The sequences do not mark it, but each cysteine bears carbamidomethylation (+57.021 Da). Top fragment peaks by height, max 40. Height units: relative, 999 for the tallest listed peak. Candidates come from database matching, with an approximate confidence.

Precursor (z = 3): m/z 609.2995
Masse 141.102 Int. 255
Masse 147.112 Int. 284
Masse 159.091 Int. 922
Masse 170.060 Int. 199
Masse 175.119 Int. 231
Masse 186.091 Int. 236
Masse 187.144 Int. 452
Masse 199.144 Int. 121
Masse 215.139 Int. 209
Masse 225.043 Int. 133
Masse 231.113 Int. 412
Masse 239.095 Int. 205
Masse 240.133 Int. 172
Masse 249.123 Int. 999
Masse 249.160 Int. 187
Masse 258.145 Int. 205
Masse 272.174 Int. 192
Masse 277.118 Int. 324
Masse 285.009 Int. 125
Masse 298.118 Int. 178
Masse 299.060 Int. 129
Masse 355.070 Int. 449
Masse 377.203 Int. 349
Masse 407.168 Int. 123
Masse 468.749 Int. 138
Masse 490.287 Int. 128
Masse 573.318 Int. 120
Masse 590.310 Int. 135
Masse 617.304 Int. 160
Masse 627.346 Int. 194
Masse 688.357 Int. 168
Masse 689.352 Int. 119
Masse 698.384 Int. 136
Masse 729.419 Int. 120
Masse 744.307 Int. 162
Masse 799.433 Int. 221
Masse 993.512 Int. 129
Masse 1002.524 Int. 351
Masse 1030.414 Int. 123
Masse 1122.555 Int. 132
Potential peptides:
#1 EFLWQEGHTAHLTEK, 0.99
Mods: none | Molecular formula: C83H120N22O25 | Calculated mass: 1824.8795 Da | Explained intensity: 50% | Cleavages seen: 10 of 14 | From protein: proline--tRNA ligase (MMYC01_207173, A0A175VYC2) | Taxon: Madurella mycetomatis | Precursor neutral mass: 1824.877 Da | Residues the ladder does not order: E1-F2, L3-Q5, T13-E14
Assignments: 147.11 [y1]; 159.09 [imm(W)]; 187.14 [LT-CO internal]; 215.14 [LT internal]; 249.12 [a2]; 258.15 [y2-H2O]; 277.12 [b2]; 377.20 [y3]; 468.75 [y8^2]; 490.29 [y4]; 627.35 [y5]; 698.38 [y6]; 799.43 [y7]; 993.51 [y9]; 1122.56 [y10]

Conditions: Taxon: Madurella mycetomatis. Enzyme used for proteolysis: trypsin. Mass spectrometer: Q Exactive. Fragmentation method: HCD.